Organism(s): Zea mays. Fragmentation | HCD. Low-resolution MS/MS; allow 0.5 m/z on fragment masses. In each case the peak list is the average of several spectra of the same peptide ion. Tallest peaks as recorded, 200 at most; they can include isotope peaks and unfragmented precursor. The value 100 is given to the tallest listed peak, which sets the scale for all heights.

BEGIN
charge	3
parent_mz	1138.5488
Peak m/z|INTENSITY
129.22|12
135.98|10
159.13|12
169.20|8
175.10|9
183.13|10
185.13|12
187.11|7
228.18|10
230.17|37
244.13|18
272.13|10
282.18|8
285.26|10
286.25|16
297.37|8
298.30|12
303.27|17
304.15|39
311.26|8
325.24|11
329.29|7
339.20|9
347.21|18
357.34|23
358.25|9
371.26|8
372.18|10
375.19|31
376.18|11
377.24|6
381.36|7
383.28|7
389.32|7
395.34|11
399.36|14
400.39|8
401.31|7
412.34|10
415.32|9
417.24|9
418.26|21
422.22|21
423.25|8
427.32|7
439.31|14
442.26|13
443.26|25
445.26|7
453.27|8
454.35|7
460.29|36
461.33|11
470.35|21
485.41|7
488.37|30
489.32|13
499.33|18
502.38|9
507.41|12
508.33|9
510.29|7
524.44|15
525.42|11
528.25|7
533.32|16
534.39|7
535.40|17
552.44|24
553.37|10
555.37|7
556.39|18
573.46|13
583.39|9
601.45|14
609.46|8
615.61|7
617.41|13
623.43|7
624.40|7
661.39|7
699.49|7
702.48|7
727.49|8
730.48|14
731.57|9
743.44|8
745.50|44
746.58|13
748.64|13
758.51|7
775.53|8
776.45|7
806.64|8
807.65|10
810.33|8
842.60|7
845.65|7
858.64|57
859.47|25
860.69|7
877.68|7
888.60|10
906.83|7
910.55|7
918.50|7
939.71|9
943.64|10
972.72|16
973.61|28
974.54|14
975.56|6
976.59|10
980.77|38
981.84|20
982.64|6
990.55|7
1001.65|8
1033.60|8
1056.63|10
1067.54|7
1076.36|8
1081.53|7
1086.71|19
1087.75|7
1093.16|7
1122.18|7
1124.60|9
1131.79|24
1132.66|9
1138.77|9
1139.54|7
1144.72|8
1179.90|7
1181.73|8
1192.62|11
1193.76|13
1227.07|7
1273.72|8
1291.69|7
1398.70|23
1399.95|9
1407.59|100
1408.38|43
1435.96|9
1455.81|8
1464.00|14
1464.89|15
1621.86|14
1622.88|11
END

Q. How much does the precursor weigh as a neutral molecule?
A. The m/z less the proton mass (1.00728), all multiplied by 3, is 3412.625 Da.

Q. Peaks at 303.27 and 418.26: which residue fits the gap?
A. Gap 114.99: aspartate (D), residue mass 115.03.

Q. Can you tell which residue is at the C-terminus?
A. Lysine, K.

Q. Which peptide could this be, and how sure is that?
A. MGDAILPGGLNLPVGGTNDGEYWIDLPDDDRK, confident, 99%

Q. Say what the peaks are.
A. y2 = 303.27; y3 = 418.26; y4 = 533.32; y6 = 745.50; y7 = 858.64; y8 = 973.61; y9 = 1086.71; y11 = 1435.96; y13 = 1621.86; y18 2+ = 1033.60; y20 2+ = 1131.79; y26 2+ = 1407.59; y27 2+ = 1464.00; b3 = 304.15; b4 = 375.19; b5 = 488.37; b6 = 601.45; y1-H2O = 129.22; y2-H2O = 285.26; b4-H2O = 357.34; b5-H2O = 470.35; b6-H2O = 583.39; a5 = 460.29; b3-H2O or y2-NH3 = 286.25; y16 2+ or y27 3+ = 976.59; imm. W = 159.13; b4 13C = 376.18; b5 13C = 489.32; y4 13C = 534.39; y6 13C = 746.58; y7 13C = 859.47; y8 13C = 974.54; y9 13C = 1087.75; y13 13C = 1622.88

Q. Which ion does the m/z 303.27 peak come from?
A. m/z 303.27 is labelled y2, which refers to the last 2 residues (RK), charge 1+.

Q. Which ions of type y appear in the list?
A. y2, y3, y4, y6, y7, y8, y9, y11, y13, y18, y20, y26 and y27.

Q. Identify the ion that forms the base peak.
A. m/z: 1407.59 | Ion: y26 2+ | Description: the last 26 residues (PGGLNLPVGGTNDGEYWIDLPDDDRK), charge 2+

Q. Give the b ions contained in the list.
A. b3, b4, b5 and b6.